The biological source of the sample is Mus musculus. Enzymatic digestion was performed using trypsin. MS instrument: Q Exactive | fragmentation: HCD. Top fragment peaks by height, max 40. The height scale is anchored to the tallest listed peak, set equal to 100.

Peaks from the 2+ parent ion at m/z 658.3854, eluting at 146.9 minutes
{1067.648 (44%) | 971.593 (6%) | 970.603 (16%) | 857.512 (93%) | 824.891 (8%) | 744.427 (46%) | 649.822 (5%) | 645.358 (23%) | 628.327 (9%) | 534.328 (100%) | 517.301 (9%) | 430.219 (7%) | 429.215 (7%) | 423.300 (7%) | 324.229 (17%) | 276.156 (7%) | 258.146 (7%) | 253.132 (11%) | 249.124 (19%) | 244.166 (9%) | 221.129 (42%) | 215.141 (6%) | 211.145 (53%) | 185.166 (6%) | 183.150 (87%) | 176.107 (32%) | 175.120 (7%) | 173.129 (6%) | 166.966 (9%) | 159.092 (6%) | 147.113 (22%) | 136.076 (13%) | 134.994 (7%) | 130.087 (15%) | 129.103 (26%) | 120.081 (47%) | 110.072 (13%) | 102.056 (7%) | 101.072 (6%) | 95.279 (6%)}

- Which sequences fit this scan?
  FTPILVQQLEK
Assignment confidence: very high, 99%

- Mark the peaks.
  101.07 -> immonium Q | 102.06 -> immonium E | 120.08 -> immonium F | 129.10 -> y1-H2O | 130.09 -> y1-NH3 | 147.11 -> y1 | 183.15 -> internal-PI-CO | 211.15 -> internal-PI | 221.13 -> a2 | 249.12 -> b2 | 258.15 -> y2-H2O | 276.16 -> y2 | 324.23 -> internal-PIL | 423.30 -> internal-PILV | 517.30 -> y4 | 534.33 -> y9^2 | 628.33 -> y5-NH3 | 645.36 -> y5 | 744.43 -> y6 | 857.51 -> y7 | 970.60 -> y8 | 1067.65 -> y9

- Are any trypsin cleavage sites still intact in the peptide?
  No site was missed.